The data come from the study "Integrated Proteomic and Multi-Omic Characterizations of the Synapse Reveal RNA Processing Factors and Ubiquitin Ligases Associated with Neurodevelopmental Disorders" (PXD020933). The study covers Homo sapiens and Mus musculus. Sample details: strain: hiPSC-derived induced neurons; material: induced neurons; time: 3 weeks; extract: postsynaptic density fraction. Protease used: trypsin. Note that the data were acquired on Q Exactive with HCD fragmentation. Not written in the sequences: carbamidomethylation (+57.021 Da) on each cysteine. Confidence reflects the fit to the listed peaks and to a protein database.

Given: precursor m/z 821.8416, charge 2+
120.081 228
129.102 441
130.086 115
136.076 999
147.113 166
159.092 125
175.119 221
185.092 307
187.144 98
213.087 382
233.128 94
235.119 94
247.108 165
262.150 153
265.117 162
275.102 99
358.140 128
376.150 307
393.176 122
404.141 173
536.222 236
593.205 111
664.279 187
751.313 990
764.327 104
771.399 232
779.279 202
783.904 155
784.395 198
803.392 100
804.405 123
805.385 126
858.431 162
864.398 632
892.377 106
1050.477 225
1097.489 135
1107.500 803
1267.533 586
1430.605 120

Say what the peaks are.
mz,ion
136.076,imm Y
159.092,imm W
175.119,y1
185.092,a2
213.087,b2
358.140,b3-H2O
376.150,b3
404.141,int. CGW
536.222,y5
593.205,b5
664.279,y6
751.313,y7
764.327,y13 2+
779.279,b6
864.398,y8
892.377,b7
1050.477,y9
1107.500,y10
1267.533,y11
1430.605,y12

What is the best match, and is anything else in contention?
{"DPYCGWLSQGSCGR": 0.99}

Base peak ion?
That peak, m/z 136.076, is imm Y: the immonium ion of tyrosine.

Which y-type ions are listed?
y1, y5, y6, y7, y8, y9, y10, y11, y12 and y13.

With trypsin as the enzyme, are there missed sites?
Missed sites: 0.